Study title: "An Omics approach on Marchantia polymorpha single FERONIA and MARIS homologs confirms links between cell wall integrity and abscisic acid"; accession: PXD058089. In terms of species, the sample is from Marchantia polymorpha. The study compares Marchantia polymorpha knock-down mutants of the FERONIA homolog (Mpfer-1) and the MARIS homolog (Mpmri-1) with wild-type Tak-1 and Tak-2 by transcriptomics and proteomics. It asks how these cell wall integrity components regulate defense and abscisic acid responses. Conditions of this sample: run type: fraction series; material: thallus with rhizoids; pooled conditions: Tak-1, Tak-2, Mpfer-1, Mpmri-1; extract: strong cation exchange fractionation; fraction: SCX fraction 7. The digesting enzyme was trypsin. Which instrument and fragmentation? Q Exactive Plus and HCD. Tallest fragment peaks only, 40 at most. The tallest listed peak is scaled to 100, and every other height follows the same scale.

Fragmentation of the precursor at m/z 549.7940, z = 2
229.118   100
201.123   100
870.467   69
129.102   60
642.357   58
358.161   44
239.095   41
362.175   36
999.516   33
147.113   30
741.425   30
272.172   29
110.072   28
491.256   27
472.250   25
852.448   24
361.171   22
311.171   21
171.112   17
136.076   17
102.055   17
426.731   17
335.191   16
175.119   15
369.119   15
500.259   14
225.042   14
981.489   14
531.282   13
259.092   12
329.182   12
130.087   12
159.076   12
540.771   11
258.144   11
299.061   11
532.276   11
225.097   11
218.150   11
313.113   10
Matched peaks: y1+ (147.113); y3+ (335.191); y4+ (472.250); y6+ (642.357); y7+ (741.425); y8+ (870.467); y9+ (999.516); y9++ (500.259); b2+ (229.118); b3+ (358.161); y1-H2O+ (129.102); y1-NH3+ (130.087); y8-H2O++ (426.731); y9-H2O++ (491.256); a2+ (201.123); GL internal (171.112); HS internal (225.097); EE internal (259.092); immonium E (102.055); immonium H (110.072)
Top candidate: VEEVGLHSTK - very high
Mods: none | Elemental formula: C47H79N13O17 | Calculated monoisotopic mass: 1097.5717 Da | Mass error: +1.6 ppm | Matched intensity: 67% | Measured neutral mass: 1097.573 Da